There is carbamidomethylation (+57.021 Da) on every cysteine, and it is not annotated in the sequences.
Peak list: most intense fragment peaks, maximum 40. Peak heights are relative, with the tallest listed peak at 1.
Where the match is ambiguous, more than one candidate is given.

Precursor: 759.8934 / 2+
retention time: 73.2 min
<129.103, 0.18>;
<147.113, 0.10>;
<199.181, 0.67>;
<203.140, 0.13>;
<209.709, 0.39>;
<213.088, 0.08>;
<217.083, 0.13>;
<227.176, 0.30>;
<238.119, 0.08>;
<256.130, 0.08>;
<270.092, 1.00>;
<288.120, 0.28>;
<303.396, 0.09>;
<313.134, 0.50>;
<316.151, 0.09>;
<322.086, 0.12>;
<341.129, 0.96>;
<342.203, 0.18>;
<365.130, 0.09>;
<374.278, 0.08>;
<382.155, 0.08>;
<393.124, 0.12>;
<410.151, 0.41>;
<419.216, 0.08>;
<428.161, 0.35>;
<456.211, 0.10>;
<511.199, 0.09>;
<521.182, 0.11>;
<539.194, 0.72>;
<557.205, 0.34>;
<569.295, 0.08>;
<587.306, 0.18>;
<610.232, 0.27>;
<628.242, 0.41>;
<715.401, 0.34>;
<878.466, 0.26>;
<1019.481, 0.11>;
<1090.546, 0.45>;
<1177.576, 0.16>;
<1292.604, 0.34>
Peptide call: LLDSPDYPEDVKK [very high]
PTMs: none; Calculated monoisotopic mass: 1517.7613 Da; Error: +7.2 ppm; Intensity explained: 31%; Protein: alanine transaminase (Alat, Q9VYD9); Organism: Drosophila melanogaster; Residues the ladder does not order: P5-D6, P8-D10, V11-K12
Fragment assignments: 129.103 = y1-H2O, 147.113 = y1, 199.181 = a2, 227.176 = b2, 316.151 = LDS internal, 342.203 = b3, 374.278 = y3, 569.295 = PEDVK internal, 715.401 = y6, 878.466 = y7, 1090.546 = y9, 1177.576 = y10, 1292.604 = y11

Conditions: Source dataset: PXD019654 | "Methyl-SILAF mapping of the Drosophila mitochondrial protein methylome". Source species: Drosophila melanogaster. The proteins underwent trypsin digestion. Ion dissociation was performed by HCD.